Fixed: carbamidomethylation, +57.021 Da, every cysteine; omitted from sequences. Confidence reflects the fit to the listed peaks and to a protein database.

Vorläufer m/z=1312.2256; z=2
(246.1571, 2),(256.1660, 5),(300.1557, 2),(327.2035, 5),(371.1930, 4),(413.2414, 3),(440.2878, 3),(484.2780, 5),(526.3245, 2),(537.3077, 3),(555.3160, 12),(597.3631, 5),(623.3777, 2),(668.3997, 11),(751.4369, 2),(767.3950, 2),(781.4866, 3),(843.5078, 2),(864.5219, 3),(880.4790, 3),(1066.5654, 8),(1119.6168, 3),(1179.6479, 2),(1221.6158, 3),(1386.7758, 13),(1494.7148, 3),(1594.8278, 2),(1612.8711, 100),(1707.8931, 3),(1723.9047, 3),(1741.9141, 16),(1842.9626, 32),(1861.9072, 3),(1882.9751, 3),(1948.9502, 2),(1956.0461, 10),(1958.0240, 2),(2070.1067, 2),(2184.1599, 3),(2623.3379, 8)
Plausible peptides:
1) ALAALDLLTEPEPAVFEATAAGALLR [fairly confident, 90%]
Modified residues: none
Precursor mass error: +3.7 ppm
Backbone bonds with an ion: 11 of 25
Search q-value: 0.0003
Source protein: Multifunctional cyclase-dehydratase-3-O-methyl transferase TcmN (tcmN3, A0ABY3Z1U1)
Residues: 70-95
Ions assigned:
843.5078  y9
1119.6168  y11
1386.7758  y14
1612.8711  y16
1741.9141  y17
1842.9626  y18
1956.0461  y19
2184.1599  y21
256.1660  b3
327.2035  b4
440.2878  b5
555.3160  b6
668.3997  b7
781.4866  b8
1723.9047  y17-18
537.3077  b6-18
864.5219  b9-18
300.1557  internal ALD
371.1930  internal AALD
413.2414  internal ALDL

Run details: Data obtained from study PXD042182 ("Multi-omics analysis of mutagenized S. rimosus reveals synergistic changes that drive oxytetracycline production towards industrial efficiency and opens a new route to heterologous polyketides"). The sample is from Streptomyces rimosus subsp. rimosus. Peptides were produced with trypsin as the protease. Note that the instrument was Q Exactive HF. The peak lists were processed by MaxQuant, which moves fragments of known charge to their 1+ m/z.